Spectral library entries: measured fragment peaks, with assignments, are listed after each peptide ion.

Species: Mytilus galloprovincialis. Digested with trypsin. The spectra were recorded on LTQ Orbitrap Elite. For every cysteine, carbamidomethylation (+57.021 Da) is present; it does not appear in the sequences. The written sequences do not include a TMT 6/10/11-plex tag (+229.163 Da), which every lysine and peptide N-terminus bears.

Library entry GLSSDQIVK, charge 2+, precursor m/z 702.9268
110.071 [7] 175.118 [5] 188.159 [6] 230.170 [40](cleaved tag) 251.247 [75]
253.253 [5] 255.261 [100] 257.255 [76] 257.267 [9] 259.274 [65]
261.269 [71] 287.191 [6](b1) 372.280 [7](a2) 376.275 [18](y1) 400.275 [6](b2)
475.344 [8](y2) 531.329 [6] 559.326 [5] 588.427 [7](y3) 646.359 [10]
688.413 [6] 689.365 [27](b5) 716.485 [9](y4) 789.427 [5](a6) 817.426 [22](b6)
857.927 [5] 865.817 [6] 918.374 [5] 930.503 [14](b7) 1029.573 [8](b8)
1069.136 [5] 1175.674 [5] 1176.054 [5] 1177.041 [6] 1246.718 [6]
1247.726 [20] 1248.723 [60] 1250.264 [6] 1252.365 [5] 1307.282 [5]
Match probability: 99%

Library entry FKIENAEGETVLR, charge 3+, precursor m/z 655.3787
110.071 [5] 175.118 [26](y1) 220.426 [5] 230.170 [34](cleaved tag) 250.854 [5]
251.247 [100] 253.241 [91] 253.254 [5] 257.255 [85] 261.268 [81]
271.177 [6](y2-NH3) 349.246 [6](a1) 363.367 [5] 488.319 [14](y4) 575.615 [5]
577.368 [9] 664.468 [5] 674.381 [18](y6) 770.673 [5] 790.938 [5]
803.423 [10](y7) 844.255 [6] 874.461 [12](y8) 879.641 [5] 887.736 [6]
898.137 [6] 988.503 [26](y9) 1117.540 [15](y10) 1178.770 [7] 1230.635 [16](y11)
1424.437 [7] 1537.068 [7] 1580.032 [7] 1609.372 [7] 1631.824 [9]
1648.850 [12] 1649.877 [25] 1653.876 [31] 1655.869 [13] 1673.016 [8]
Match probability: 99%

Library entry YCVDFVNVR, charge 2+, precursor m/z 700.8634
120.081 [23](immonium F) 136.075 [7](immonium Y) 158.092 [8](y1-NH3) 175.119 [29](y1) 186.123 [7]
186.153 [5] 188.160 [5] 230.170 [55](cleaved tag) 232.111 [5](internal CV-CO) 251.248 [93]
257.255 [79] 260.107 [6](internal CV) 261.268 [79] 274.187 [6](y2) 345.198 [5]
365.238 [9](a1) 371.202 [9](y3-NH3) 375.133 [15](internal CVD) 393.233 [9](b1) 522.201 [5](internal CVDF)
525.270 [6](a2) 553.264 [18](b2) 558.309 [5] 634.366 [57](y5) 652.334 [7](b3)
749.394 [6](y6) 767.358 [100](b4) 848.461 [9](y7) 886.427 [14](a5) 914.426 [47](b5)
985.496 [9](a6) 1008.493 [17](y8) 1013.497 [17](b6) 1127.536 [12](b7) 1171.552 [10]
1225.561 [8] 1228.569 [6] 1242.596 [26] 1243.595 [95] 1245.600 [33]
Match probability: 99%